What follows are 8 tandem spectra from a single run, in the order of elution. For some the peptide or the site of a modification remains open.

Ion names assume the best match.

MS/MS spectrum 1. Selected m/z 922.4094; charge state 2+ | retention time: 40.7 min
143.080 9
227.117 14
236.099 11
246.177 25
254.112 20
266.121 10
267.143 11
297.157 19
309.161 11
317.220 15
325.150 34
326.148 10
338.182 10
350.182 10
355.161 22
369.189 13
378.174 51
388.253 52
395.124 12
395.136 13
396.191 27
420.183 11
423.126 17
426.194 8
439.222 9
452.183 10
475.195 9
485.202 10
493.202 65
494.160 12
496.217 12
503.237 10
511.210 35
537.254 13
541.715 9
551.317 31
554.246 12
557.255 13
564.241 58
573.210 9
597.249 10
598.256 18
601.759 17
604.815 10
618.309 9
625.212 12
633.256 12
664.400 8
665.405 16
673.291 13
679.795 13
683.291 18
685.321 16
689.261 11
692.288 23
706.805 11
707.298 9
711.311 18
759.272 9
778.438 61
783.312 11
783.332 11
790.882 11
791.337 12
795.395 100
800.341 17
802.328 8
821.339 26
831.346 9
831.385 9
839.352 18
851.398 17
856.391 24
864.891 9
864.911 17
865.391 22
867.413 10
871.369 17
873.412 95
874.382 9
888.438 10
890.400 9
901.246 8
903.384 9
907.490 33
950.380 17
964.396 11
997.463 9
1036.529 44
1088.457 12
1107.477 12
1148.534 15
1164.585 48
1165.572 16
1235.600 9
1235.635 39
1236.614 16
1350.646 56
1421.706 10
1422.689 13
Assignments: y2 +VK at 246.177, y3 +A at 317.220, y4 +A at 388.253, y5 +Y at 551.317, y6 +L at 664.400, y7 +N at 778.438, y8 +E at 907.490, y9 +E at 1036.529, y10 +Q at 1164.585, y11 +A at 1235.635, y11 2+ at 618.309, y12 +D at 1350.646, y13 +A at 1421.706, y15 2+ +PA at 795.395, b4 at 423.126, b5 +A at 494.160, b3-H3PO4 at 254.112, b4-H3PO4 at 325.150, b5-H3PO4 at 396.191, b6-H3PO4 at 511.210, b9-H3PO4 at 839.352, precursor-H3PO4 2+ at 873.412, internal AA at 143.080, internal PAAD at 355.161, internal PAADA at 426.194
First choice: SS[+79.9663]PAADAQEENLYAAVK
Confidence in the match: 70%
Also possible: S[+79.9663]SPAADAQEENLYAAVK (prob. 30%)

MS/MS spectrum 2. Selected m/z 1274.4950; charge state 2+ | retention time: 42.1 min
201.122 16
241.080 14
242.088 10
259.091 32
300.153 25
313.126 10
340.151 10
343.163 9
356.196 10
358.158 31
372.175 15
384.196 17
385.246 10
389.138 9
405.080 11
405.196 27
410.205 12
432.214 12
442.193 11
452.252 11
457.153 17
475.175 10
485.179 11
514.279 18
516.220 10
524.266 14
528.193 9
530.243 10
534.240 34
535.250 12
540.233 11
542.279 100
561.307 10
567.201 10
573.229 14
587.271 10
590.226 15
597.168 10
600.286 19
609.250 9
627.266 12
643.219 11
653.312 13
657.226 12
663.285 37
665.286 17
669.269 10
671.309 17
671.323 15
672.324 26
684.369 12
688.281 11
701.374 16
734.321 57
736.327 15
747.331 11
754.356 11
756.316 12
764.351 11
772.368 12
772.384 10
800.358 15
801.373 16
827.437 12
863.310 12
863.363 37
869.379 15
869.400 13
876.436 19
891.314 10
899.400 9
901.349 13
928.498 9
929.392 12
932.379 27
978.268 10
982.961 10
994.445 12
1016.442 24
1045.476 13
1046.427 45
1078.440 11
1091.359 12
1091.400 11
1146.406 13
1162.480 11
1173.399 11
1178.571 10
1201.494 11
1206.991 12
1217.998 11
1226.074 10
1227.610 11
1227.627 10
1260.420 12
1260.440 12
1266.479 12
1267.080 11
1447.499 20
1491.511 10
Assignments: y3 +EEK at 405.196, y4 +E at 534.240, y5 +E at 663.285, y6 +A at 734.321, y7 +E at 863.363, b3 +LAD at 300.153, b5 +LE at 542.279, b6 +E at 671.323, b7 +E at 800.358, b9 +SE at 1016.442, y4-H2O at 516.220, y8-H3PO4 at 932.379, y9-H3PO4 at 1046.427, b5-H2O at 524.266, b6-H2O at 653.312, b8-H2O at 869.379, a7 at 772.368, internal DLE-H2O at 340.151, internal DLE at 358.158, internal LEE at 372.175
First choice: LADLEEESESWDNS[+79.9663]EAEEEEK
Confidence in the match: 98%
Modified residues: phosphorylation on S14
Residues the ladder does not order: L1-D3, L4-E5, S8-E9, S10-S14, E19-K21

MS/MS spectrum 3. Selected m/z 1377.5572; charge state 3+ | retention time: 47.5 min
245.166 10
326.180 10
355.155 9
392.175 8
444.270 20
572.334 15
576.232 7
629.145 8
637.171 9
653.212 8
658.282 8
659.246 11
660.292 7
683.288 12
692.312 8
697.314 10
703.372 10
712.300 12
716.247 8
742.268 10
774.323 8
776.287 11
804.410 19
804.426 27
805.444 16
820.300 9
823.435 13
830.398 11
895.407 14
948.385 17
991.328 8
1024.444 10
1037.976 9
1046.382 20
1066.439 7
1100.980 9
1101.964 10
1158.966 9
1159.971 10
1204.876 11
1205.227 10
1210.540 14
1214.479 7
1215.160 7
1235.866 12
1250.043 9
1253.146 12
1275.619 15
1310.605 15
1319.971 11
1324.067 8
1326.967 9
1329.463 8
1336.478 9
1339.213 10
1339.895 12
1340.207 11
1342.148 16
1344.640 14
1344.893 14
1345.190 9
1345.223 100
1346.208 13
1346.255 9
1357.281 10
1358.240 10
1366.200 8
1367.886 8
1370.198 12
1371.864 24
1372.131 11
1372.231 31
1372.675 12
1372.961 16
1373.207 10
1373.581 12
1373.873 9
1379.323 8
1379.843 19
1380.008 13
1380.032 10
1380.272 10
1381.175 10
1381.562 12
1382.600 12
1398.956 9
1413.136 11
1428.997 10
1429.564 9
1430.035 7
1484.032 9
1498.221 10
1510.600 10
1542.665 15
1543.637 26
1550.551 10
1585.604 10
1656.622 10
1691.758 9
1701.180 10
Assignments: y4 at 444.270, y5 +Q at 572.334, y6 +M at 703.372, y7 +T at 804.426, y11 at 1275.619, b3 +YVE at 392.175, b8 at 1046.382, y12-H3PO4 at 1344.640, y25-NH3 2+ at 1429.564, b5-H3PO4 at 576.232, b7-H3PO4 at 820.300, b8-H3PO4 at 948.385, b21-H2O 2+ at 1214.479, b23-NH3 2+ at 1336.478, b25-H2O 2+ at 1484.032, precursor-H3PO4 3+ at 1344.893, precursor-NH3 3+ at 1371.864
First choice: YVES[+79.9663]DDEKPLDDETVNEDASNENS[+79.9663]ENDITMQSLPK
Confidence in the match: 60%
Also possible: YVES[+79.9663]DDEKPLDDETVNEDAS[+79.9663]NENSENDITMQSLPK (prob. 10%); YVES[+79.9663]DDEKPLDDET[+79.9663]VNEDASNENSENDITMQSLPK (prob. 5%); YVESDDEKPLDDETVNEDAS[+79.9663]NENS[+79.9663]ENDITMQSLPK (prob. 5%)

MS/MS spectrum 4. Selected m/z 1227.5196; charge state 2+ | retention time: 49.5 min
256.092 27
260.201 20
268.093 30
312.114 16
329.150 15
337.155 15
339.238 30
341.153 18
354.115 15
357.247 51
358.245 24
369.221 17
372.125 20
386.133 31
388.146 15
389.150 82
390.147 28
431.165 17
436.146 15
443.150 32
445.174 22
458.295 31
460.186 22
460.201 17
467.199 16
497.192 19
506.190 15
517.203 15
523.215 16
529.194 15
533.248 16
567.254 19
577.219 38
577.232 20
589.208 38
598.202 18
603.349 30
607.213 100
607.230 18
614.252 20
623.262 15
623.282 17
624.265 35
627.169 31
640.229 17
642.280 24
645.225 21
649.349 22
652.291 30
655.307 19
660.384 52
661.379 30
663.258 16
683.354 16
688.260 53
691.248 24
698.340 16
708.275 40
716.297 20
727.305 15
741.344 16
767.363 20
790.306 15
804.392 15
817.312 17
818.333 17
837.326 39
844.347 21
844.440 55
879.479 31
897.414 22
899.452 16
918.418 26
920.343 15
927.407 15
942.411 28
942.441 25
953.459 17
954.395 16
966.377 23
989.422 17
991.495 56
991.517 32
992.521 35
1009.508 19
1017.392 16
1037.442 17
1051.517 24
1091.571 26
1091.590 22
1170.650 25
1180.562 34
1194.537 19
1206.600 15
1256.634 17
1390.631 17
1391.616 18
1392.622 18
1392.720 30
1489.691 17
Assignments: y2 +IK at 260.201, y3 +P at 357.247, y4 +T at 458.295, y6 +TT at 660.384, y8 +S[+79.9663]D at 942.411, y11 2+ +DVF at 652.291, y12 +S at 1390.631, y13 +V at 1489.691, b3 +MQE at 389.150, b4 +A at 460.186, b5 +M[+15.9949] at 607.213, b6 +T at 708.275, y3-H2O at 339.238, y8-H3PO4 at 844.440, y9-H3PO4 at 991.517, y17-NH3 2+ at 989.422, b3-NH3 at 372.125, b5-H2O at 589.208, b6-NH3 at 691.248, b7-H2O at 818.333, internal M[+15.9949]TQE at 506.190, y9-H3PO4 M+1 at 992.521
First choice: MQEAM[+15.9949]TQEVSDVFS[+79.9663]DTTTPIK
Confidence in the match: 80%
Also possible: MQEAM[+15.9949]TQEVSDVFSDT[+79.9663]TTPIK (prob. 10%); MQEAM[+15.9949]TQEVSDVFSDTT[+79.9663]TPIK (prob. 5%)

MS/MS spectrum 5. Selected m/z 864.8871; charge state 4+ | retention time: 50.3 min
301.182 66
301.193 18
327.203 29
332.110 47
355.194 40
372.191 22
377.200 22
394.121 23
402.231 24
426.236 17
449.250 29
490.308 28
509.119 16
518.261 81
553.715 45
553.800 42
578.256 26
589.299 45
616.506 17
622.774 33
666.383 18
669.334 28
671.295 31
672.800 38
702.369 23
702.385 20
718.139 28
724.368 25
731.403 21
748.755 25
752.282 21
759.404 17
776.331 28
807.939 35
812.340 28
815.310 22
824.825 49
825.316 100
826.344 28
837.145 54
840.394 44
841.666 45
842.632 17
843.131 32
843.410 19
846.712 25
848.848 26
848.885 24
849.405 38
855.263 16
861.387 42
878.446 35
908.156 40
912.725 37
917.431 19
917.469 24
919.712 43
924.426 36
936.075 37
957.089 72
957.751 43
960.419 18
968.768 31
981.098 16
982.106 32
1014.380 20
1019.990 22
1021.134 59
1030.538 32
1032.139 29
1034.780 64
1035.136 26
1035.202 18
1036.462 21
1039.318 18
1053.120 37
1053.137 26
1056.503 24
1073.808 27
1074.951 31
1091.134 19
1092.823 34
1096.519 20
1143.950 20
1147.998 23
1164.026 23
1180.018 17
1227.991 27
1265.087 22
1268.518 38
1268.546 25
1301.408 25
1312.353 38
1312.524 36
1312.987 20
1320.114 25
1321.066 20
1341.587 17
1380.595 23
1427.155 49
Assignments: y3 +PGK at 301.182, y11 2+ at 622.774, y12 +P at 1341.587, y12 2+ at 671.295, y26 3+ at 1034.780, y29 4+ +PGL at 843.131, b4 at 355.194, b5 +Y at 518.261, b6 +A at 589.299, b7 +I at 702.385, b8 +G at 759.404, a8 at 731.403, precursor-H3PO4 4+ at 840.394, precursor-CH4SO 4+ at 848.885
First choice: SPGLYAIGY[+79.9663]EEC[+57.0215]IERPLSPHM[+15.9949]EQSSLDPGK
Confidence in the match: 65%
Also possible: SPGLYAIGYEEC[+57.0215]IERPLS[+79.9663]PHM[+15.9949]EQSSLDPGK (prob. 20%)

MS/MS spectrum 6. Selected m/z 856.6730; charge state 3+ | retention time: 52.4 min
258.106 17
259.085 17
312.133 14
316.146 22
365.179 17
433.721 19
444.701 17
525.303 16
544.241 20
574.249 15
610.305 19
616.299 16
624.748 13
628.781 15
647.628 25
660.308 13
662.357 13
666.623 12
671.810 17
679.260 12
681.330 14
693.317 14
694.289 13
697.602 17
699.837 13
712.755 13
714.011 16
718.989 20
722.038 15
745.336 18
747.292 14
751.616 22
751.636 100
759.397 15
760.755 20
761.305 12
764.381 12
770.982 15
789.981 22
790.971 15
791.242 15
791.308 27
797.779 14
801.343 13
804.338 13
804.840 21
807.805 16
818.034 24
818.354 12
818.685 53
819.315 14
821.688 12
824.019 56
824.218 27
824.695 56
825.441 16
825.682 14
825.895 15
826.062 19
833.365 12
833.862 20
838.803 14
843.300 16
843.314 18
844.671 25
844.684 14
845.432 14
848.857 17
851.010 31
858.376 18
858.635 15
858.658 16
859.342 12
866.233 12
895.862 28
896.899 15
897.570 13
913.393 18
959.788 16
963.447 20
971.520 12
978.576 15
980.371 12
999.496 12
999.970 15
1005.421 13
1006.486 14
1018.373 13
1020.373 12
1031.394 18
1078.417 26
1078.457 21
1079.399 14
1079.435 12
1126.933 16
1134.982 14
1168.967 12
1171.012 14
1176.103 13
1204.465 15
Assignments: y15 2+ at 895.862, y18 2+ +PTS[+79.9663] at 1078.417, y19 2+ +P at 1126.933, b3 +LSD at 316.146, b10-H3PO4 at 1031.394, precursor-H3PO4 3+ at 824.019
First choice: LSDPPTS[+79.9663]PSS[+79.9663]PSQMMPHVQTHF
Confidence in the match: 30%
Also possible: LSDPPTS[+79.9663]PS[+79.9663]SPSQMMPHVQTHF (prob. 10%); LSDPPTS[+79.9663]PSSPS[+79.9663]QMMPHVQTHF (prob. 5%)

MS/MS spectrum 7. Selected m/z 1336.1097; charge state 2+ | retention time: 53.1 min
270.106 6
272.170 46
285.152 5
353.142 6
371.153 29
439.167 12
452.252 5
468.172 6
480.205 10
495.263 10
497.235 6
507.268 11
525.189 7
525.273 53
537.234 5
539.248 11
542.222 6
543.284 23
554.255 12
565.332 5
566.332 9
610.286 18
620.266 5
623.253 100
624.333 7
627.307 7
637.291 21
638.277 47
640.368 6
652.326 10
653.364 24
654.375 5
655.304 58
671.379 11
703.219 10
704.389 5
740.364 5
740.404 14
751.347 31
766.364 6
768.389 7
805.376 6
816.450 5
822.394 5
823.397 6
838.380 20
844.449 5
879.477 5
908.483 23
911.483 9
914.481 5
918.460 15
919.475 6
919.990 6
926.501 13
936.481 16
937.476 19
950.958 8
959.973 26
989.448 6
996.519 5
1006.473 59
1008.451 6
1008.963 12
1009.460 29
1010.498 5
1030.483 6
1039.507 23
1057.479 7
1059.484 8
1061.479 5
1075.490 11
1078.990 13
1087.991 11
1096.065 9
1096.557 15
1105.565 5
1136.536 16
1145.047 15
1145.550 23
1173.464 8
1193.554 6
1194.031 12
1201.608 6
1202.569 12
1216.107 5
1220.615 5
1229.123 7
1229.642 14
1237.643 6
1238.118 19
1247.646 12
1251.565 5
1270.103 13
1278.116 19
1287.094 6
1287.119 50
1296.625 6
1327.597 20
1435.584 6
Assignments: y2 +PR at 272.170, y3 +S[+79.9663] at 439.167, y5 +PS at 623.253, y6 +K at 751.347, y7 +S at 838.380, y9 +PA at 1006.473, y10 +S[+79.9663] at 1173.464, y19 2+ at 1008.963, y20 2+ +T at 1059.484, y21 2+ +G at 1087.991, y23 2+ +PD at 1194.031, b3 +GLN at 285.152, b5 +PD at 497.235, b6 +G at 554.255, b7 +T at 655.304, b9 +PA at 823.397, b10 +L at 936.481, b13 +STL at 1237.643, y5-H3PO4 at 525.273, y6-H3PO4 at 653.364, y7-H3PO4 at 740.404, y9-H3PO4 at 908.483, y9-NH3 at 989.448, y10-H3PO4 at 1075.490, y19-H3PO4 2+ at 959.973, y20-H3PO4 2+ at 1010.498, y21-H2O 2+ at 1078.990, y23-H3PO4 2+ at 1145.047, b5-NH3 at 480.205, b6-NH3 at 537.234, b7-H2O at 637.291, b7-NH3 at 638.277, b9-H2O at 805.376, b10-H2O at 918.460, b13-NH3 at 1220.615, a7 at 627.307, precursor-H3PO4 2+ at 1287.119, precursor-NH3 2+ at 1327.597, internal PDG at 270.106, internal PDGT at 371.153, internal PDGTPA at 539.248, y23-H3PO4 2+ M+1 at 1145.550
First choice: GLNPDGTPALSTLGGFS[+79.9663]PASKPSS[+79.9663]PR
Confidence in the match: 98%
Modified residues: phosphorylation on S17 and phosphorylation on S24
Residues the ladder does not order: G1-N3, P4-D5, P8-A9, S11-L13, G14-F16, P18-A19, P22-S23, P25-R26

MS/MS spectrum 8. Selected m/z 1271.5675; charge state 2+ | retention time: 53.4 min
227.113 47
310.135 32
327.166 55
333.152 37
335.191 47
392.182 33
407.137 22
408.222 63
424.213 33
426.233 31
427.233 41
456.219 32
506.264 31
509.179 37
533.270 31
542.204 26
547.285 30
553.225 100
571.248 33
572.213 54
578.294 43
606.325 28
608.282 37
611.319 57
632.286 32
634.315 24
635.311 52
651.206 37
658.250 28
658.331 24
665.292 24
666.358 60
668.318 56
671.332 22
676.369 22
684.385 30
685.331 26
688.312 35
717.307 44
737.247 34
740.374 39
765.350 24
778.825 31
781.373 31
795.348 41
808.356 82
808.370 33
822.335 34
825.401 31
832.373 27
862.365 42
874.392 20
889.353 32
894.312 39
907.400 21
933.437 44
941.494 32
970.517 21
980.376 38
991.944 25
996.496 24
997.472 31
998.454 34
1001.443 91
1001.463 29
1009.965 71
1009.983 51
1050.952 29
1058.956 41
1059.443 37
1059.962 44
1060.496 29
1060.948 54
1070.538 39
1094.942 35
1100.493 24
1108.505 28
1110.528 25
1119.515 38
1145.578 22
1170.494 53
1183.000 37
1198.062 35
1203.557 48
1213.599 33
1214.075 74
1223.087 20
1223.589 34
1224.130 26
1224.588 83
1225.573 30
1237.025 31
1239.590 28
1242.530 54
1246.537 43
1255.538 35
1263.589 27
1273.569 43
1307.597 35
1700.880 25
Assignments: y5 at 547.285, y6 +S at 634.315, y7 +F at 781.373, y9 +TD at 997.472, y10 +I at 1110.528, y11 +N at 1224.588, y19 2+ at 1058.956, y20 2+ +V at 1108.505, b3 +QPT at 327.166, b4 +V at 426.233, y12-H2O 2+ at 668.318, y18-H2O 2+ at 1001.443, y19-H3PO4 2+ at 1009.965, b3-NH3 at 310.135, b4-H2O at 408.222, b5-NH3 at 506.264
First choice: QPTVPAS[+79.9663]GEELENITDFSSSPTR
Confidence in the match: 90%
Modified residues: phosphorylation on S7
Residues the ladder does not order: Q1-T3, P5-E12, T15-D16, S19-R23

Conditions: The origin of the sample is Homo sapiens. Digestion enzyme: trypsin. MS/MS acquired on autoflex.